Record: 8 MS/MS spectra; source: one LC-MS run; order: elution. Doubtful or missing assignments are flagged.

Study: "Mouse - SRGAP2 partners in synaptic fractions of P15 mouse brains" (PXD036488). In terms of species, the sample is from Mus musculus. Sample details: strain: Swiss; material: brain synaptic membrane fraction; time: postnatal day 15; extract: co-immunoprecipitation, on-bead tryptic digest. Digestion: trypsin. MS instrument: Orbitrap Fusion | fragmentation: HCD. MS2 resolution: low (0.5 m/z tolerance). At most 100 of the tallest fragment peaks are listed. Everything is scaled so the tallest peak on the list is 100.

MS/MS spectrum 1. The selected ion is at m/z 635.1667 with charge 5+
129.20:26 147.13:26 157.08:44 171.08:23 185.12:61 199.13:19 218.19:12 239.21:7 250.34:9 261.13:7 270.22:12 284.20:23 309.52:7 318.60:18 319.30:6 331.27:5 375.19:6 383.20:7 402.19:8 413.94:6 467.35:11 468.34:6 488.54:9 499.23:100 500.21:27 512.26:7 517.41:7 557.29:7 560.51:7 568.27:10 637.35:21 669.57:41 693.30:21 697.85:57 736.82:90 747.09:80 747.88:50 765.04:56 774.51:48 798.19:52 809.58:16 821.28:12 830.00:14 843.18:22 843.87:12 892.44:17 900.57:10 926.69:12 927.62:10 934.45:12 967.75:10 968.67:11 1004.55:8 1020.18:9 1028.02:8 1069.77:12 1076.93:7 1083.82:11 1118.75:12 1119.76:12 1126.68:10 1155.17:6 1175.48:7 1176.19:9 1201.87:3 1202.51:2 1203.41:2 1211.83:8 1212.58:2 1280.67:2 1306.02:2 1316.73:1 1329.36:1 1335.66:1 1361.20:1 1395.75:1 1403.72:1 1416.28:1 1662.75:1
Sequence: LAVVLFTKELSHRLQGSGVTVNALHPGVAR with an M+2 precursor
Assignment confidence: near certain, 98%
Not ruled out: none in contention
Matched intensity: 31%
Bond coverage: 15 of 29
Source protein: Retinol dehydrogenase 13 (Rdh13, Q8CEE7)
Protein positions: 205-234
Precursor neutral mass: 3170.797 Da (M+2 peak)
Order not shown by the fragments: L1-A2, K8-S11, H12-V19, G27-R30
Marked peaks: {"157.08": "a2 or y1-H2O", "185.12": "b2", "250.34": "y5++", "284.20": "b3", "318.60": "y6++", "375.19": "y7++", "383.20": "b4", "402.19": "y4", "499.23": "y5", "500.21": "y5 isotope", "517.41": "y10++", "568.27": "y11++", "809.58": "y23+++", "843.18": "y24+++", "892.44": "y25+++", "934.45": "y9", "1118.75": "b21++", "1175.48": "b22++", "1201.87": "b11"}

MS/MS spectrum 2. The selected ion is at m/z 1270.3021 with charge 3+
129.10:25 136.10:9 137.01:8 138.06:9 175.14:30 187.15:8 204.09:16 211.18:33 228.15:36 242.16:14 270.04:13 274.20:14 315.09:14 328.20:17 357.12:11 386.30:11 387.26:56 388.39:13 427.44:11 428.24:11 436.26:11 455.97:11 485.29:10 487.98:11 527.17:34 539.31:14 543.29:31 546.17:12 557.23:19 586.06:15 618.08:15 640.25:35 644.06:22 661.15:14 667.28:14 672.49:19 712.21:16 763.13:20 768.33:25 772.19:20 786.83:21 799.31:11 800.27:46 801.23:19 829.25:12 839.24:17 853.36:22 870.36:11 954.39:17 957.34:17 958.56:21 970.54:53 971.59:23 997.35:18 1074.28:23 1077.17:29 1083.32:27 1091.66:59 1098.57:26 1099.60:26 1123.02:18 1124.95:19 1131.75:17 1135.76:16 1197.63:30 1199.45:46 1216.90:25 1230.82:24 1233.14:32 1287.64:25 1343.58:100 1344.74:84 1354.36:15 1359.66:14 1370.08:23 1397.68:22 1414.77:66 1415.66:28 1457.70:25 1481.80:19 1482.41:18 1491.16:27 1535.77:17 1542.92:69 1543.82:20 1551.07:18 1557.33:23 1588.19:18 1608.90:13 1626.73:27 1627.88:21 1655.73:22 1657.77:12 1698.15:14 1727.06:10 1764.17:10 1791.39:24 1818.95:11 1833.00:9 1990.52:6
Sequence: VQGEADDLEIKAQTQPDDQAIQAGSTQGLQEGVLVR with an M+1 precursor
Assignment confidence: toss-up, 55%
Not ruled out: VQGEADDLEIKAQTQ[Deamidated]PDDQAIQAGSTQGLQEGVLVR, long shot, 10%; VQGEADDLEIKAQTQPDDQAIQAGSTQ[Deamidated]GLQEGVLVR, long shot, 10%; VQGEADDLEIKAQTQPDDQ[Deamidated]AIQAGSTQGLQEGVLVR, long shot, 5%; none of these, long shot, 20%
Precursor neutral mass: 3807.884 Da (M+1 peak)
Marked peaks, assuming the first: {"175.14": "y1", "228.15": "b2", "274.20": "y2", "387.26": "y3", "388.39": "y3 isotope", "485.29": "b5", "543.29": "y5", "644.06": "y12++", "672.49": "y6 or y13++", "800.27": "y7", "801.23": "y7 isotope", "957.34": "b9", "970.54": "y9", "971.59": "y9 isotope", "1077.17": "b20++", "1091.66": "y21++", "1098.57": "y10", "1197.63": "b22++", "1199.45": "y11", "1233.14": "b23++", "1343.58": "y13", "1344.74": "y13 isotope", "1370.08": "y26++", "1397.68": "b13", "1414.77": "y14", "1415.66": "y14 isotope", "1481.80": "y28-H2O++ or b14-NH3", "1491.16": "y28++", "1542.92": "y15", "1543.82": "y15 isotope", "1626.73": "b15", "1627.88": "b15 isotope", "1655.73": "y16", "1698.15": "y32++", "1727.06": "y17"}

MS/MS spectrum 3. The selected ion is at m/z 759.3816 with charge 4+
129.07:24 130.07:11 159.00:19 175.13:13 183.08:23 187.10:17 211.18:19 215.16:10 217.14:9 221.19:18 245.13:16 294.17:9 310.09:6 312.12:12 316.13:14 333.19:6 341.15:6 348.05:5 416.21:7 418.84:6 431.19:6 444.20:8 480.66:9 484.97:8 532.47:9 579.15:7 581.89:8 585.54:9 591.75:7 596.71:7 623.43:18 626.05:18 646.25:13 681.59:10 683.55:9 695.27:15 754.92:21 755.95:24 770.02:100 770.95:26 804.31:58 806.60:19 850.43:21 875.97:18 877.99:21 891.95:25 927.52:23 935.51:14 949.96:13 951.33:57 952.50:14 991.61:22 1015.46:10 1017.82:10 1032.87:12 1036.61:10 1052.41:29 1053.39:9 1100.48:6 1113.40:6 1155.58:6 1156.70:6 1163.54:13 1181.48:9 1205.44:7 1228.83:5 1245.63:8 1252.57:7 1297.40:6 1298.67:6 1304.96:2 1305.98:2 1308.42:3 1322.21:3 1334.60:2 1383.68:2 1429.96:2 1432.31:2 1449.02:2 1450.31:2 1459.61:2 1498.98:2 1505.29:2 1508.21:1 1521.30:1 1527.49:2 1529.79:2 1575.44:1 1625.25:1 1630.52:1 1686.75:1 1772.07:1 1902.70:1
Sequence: KDLQGM[Oxidation]EGEKLPPVPFAQTFGTNLEDR with an M+1 precursor
Assignment confidence: near certain, 98%
Not ruled out: none in contention
Matched intensity: 46%
Bond coverage: 13 of 26
Source protein: Microtubule-associated protein 2 (Map2, P20357)
Protein positions: 209-235
Precursor neutral mass: 3033.497 Da (M+1 peak)
Order not shown by the fragments: K1-Q4, G5-E9, K10-L11, P15-F16, G21-T22, N23-L24, E25-D26
Marked peaks: {"175.13": "y1", "480.66": "b13+++", "484.97": "b4", "623.43": "b11++", "646.25": "y5", "695.27": "b19+++", "754.92": "precursor-H2O++++", "770.02": "b14++", "804.31": "y7", "850.43": "y23+++", "891.95": "b16++", "927.52": "b17++", "951.33": "y8", "952.50": "y8 isotope", "991.61": "b18++", "1015.46": "y18++", "1032.87": "b19-H2O++", "1052.41": "y9", "1053.39": "y9 isotope", "1163.54": "y10-NH3", "1245.63": "b11", "1308.42": "b24++"}

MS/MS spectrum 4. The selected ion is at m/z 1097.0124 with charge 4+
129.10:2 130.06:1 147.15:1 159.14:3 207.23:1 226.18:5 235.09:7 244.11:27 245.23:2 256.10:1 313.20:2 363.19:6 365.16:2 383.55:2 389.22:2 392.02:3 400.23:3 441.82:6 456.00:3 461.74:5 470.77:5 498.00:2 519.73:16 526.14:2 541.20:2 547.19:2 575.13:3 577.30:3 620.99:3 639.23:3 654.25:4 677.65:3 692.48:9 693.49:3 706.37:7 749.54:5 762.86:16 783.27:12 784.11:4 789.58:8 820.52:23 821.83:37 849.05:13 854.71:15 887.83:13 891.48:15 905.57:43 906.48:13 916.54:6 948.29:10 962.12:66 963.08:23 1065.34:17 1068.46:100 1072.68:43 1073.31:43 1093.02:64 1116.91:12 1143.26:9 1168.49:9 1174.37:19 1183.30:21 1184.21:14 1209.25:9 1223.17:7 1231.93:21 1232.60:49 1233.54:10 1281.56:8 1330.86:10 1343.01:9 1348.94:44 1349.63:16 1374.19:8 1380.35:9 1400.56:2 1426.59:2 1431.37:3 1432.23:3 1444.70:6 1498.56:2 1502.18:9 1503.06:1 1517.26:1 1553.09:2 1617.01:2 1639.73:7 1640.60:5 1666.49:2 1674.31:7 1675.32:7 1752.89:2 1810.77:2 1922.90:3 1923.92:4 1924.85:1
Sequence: ASDDWWEGRHNGIDGLIPHQYIVVQDTEDGVVERSS[Phospho]PK
Assignment confidence: very likely, 85%
Not ruled out: ASDDWWEGRHNGIDGLIPHQYIVVQDTEDGVVERS[Phospho]SPK, long shot, 15%
Precursor error: +0.4 ppm
Matched intensity: 53%
Bond coverage: 24 of 37
Source protein: SLIT-ROBO Rho GTPase-activating protein 2 (Srgap2, Q91Z67)
Protein positions: 761-798
Precursor neutral mass: 4384.020 Da
Order not shown by the fragments: A1-D4, E7-H10, N11-G12, P18-Q20, Y21-I22, T27-E28, G30-V31, S35-S36
Marked peaks, assuming the first: {"129.10": "y1-H2O", "147.15": "y1", "226.18": "y2-H2O", "244.11": "y2", "313.20": "y3-H3PO4", "389.22": "b4", "400.23": "y4-H3PO4", "441.82": "y7++", "470.77": "y9-H3PO4++", "498.00": "y4", "519.73": "y9++", "547.19": "a5", "575.13": "b5", "577.30": "y10++", "620.99": "b10++", "654.25": "y5", "692.48": "y12++", "706.37": "b12++", "762.86": "b13++", "783.27": "y6", "784.11": "y6 isotope", "820.52": "b14++", "821.83": "y21+++", "849.05": "b15++", "854.71": "b22+++", "887.83": "b23+++", "891.48": "y23-H2O+++ or y23-NH3+++", "905.57": "b16++", "962.12": "b17++", "1072.68": "precursor-H3PO4++++", "1116.91": "b29+++", "1143.26": "b20++", "1183.30": "y21-H3PO4++ or y20++", "1209.25": "y32+++", "1223.17": "y21-H2O++", "1231.93": "y21++", "1330.86": "b23++", "1348.94": "b36-H3PO4+++", "1380.35": "b24++", "1400.56": "y13-H3PO4", "1431.37": "y25++", "1498.56": "y13", "1502.18": "b26++", "1617.01": "b28++", "1639.73": "b14", "1640.60": "b14 isotope", "1674.31": "b29++", "1922.90": "b17"}

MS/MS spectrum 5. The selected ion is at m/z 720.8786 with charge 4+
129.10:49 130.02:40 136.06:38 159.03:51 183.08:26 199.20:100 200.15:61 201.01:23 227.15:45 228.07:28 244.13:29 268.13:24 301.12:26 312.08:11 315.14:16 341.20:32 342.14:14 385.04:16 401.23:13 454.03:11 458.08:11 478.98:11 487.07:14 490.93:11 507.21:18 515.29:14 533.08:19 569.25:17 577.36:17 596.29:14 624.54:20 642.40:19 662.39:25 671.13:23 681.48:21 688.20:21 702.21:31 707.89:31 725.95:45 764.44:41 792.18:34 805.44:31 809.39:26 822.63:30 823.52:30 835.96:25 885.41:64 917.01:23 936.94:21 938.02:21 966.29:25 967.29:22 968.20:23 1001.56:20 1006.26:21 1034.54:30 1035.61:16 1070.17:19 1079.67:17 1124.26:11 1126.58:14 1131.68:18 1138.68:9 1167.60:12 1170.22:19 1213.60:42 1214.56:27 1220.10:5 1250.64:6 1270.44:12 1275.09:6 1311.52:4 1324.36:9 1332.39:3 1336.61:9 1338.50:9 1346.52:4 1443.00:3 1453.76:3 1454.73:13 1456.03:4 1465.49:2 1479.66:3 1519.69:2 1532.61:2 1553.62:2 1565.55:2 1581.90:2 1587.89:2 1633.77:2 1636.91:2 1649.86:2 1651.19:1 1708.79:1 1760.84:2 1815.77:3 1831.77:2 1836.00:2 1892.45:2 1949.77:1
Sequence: IINLSSLAHVAGHIDFEDLNWQMKK with an M+1 precursor
Assignment confidence: near certain, 99%
Not ruled out: none in contention
Matched intensity: 32%
Bond coverage: 13 of 24
Source protein: Retinol dehydrogenase 13 (Rdh13, Q8CEE7)
Protein positions: 169-193
Precursor neutral mass: 2879.485 Da (M+1 peak)
Order not shown by the fragments: G12-I14, E17-K25
Marked peaks: {"129.10": "y1-H2O", "159.03": "imm W", "199.20": "a2", "227.15": "b2", "341.20": "b3", "596.29": "y9++", "702.21": "y5-H2O", "835.96": "b16-H2O++", "885.41": "y23+++", "966.29": "y16++", "1034.54": "y17++", "1070.17": "y18++", "1126.58": "y19++", "1170.22": "y20++", "1213.60": "y21++", "1270.44": "y22++", "1338.50": "y10", "1453.76": "y11", "1760.84": "y14", "1831.77": "y15"}

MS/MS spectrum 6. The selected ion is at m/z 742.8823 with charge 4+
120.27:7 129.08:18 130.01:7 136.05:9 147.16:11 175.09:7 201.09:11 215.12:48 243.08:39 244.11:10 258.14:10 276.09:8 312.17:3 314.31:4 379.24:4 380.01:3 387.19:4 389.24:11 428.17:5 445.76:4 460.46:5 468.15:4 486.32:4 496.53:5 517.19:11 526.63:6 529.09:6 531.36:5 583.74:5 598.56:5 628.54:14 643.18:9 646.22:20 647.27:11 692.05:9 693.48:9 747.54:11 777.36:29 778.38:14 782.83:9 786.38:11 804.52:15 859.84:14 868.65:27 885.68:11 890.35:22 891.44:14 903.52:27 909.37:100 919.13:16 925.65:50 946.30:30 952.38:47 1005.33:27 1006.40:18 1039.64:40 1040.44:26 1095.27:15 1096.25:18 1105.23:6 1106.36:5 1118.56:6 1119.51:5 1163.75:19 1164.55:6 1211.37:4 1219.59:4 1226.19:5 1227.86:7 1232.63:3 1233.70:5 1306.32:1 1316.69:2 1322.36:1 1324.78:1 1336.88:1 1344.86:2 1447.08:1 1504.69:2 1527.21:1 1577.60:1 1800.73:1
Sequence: IEASLQHEITRLTNENLDLMEQLEK with an M+1 precursor
Assignment confidence: likely, 65%
Not ruled out: IEASLQ[Deamidated]HEITRLTNENLDLMEQLEK, long shot, 20%; none of these, long shot, 15%
Source protein: Unconventional myosin-Va (Myo5a, D3Z4J3)
Protein positions: 1397-1421
Precursor neutral mass: 2967.500 Da (M+1 peak)
Marked peaks, assuming the first: {"129.08": "y1-H2O", "147.16": "y1", "201.09": "b4++", "215.12": "a2", "243.08": "b2", "258.14": "y2-H2O or b5++", "276.09": "y2", "389.24": "y3 or y6++", "517.19": "y4", "646.22": "y5", "693.48": "b18+++", "777.36": "y6", "778.38": "y6 isotope", "859.84": "b15-NH3++ or b15-H2O++", "868.65": "b15++", "885.68": "y22+++", "890.35": "y7", "891.44": "y7 isotope", "909.37": "y23+++", "925.65": "b16++", "952.38": "y24+++", "1005.33": "y8", "1006.40": "y8 isotope", "1039.64": "b18++", "1095.27": "y18++", "1096.25": "b19++", "1118.56": "y9", "1163.75": "y19++", "1226.19": "b21++", "1227.86": "y20++", "1232.63": "y10"}

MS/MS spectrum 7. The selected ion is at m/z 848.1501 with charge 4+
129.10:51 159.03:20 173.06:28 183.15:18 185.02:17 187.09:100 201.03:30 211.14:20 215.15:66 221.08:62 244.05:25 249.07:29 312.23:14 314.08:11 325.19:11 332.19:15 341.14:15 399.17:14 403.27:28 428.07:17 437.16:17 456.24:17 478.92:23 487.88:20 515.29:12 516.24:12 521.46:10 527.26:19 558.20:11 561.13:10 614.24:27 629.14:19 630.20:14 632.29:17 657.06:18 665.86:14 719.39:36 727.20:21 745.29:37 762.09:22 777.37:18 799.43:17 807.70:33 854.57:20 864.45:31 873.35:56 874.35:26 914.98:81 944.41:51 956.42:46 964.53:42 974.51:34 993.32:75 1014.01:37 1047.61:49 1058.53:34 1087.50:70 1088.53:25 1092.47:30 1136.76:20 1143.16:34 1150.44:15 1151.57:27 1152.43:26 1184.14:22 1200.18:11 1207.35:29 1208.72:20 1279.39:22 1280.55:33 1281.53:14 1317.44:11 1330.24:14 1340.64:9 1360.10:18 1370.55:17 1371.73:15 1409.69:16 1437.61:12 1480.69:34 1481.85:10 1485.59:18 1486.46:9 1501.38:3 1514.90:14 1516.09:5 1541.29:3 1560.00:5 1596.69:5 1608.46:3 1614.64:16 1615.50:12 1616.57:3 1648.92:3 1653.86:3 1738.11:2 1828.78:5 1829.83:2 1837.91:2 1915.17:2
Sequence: KTTEATLQTIQDMVTIEDYDVSECFQHSR with an M+1 precursor
Assignment confidence: near certain, 99%
Not ruled out: none in contention
Matched intensity: 39%
Bond coverage: 18 of 28
Source protein: SLIT-ROBO Rho GTPase-activating protein 1 (Srgap1, Q91Z69)
Protein positions: 378-406
Precursor neutral mass: 3388.571 Da (M+1 peak)
Order not shown by the fragments: K1-T6, Q11-D12, S22-E23, C24-F25, H27-R29
Marked peaks: {"244.05": "y2-H2O", "314.08": "b3-NH3", "399.17": "y3", "437.16": "b8++", "487.88": "b9++", "527.26": "y4", "614.24": "b6-H2O", "632.29": "b6", "665.86": "b12++", "745.29": "b7", "777.37": "y6", "807.70": "y13++", "864.45": "y14++", "873.35": "b8", "874.35": "b8 isotope", "914.98": "y15++", "956.42": "b9-H2O", "964.53": "y16++", "974.51": "b9", "993.32": "y8", "1087.50": "b10 or y18++", "1092.47": "y9", "1151.57": "y19++", "1207.35": "y10", "1370.55": "y11", "1371.73": "y11 isotope", "1485.59": "y12", "1486.46": "y12 isotope", "1596.69": "y13-H2O", "1614.64": "y13", "1615.50": "y13 isotope", "1828.78": "y15", "1829.83": "y15 isotope"}

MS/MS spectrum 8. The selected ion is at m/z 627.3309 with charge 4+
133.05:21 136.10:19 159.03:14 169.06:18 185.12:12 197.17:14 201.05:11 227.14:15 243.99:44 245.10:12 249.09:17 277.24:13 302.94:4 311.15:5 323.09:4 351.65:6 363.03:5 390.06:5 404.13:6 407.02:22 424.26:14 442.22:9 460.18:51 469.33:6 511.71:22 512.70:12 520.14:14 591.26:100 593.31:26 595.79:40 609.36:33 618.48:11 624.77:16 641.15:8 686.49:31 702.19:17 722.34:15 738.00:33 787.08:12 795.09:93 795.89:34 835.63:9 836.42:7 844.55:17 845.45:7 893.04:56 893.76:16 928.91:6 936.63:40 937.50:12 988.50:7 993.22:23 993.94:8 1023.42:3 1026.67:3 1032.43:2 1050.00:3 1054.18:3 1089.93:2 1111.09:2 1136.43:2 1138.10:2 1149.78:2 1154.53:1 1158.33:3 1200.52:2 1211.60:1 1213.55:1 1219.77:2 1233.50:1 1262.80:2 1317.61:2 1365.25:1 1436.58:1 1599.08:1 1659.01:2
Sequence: DQYLLSPVNCWYLVLHQTRR with an M+2 precursor
Assignment confidence: near certain, 99%
Not ruled out: none in contention
Matched intensity: 48%
Bond coverage: 11 of 19
Source protein: SLIT-ROBO Rho GTPase-activating protein 3 (Srgap3, Q812A2)
Protein positions: 89-108
Precursor neutral mass: 2505.294 Da (M+2 peak)
Order not shown by the fragments: D1-Q2, L13-R20
Marked peaks: {"136.10": "imm Y", "159.03": "imm W", "227.14": "b2-NH3", "243.99": "b2", "390.06": "b3-NH3", "407.02": "b3", "511.71": "y8++", "520.14": "b4", "593.31": "y9++", "595.79": "y14+++", "624.77": "y15+++", "686.49": "y10++", "738.00": "y11++", "795.09": "y12++", "835.63": "y13-H2O++", "844.55": "y13++", "893.04": "y14++", "936.63": "y15++", "993.22": "y16++", "1050.00": "y17++"}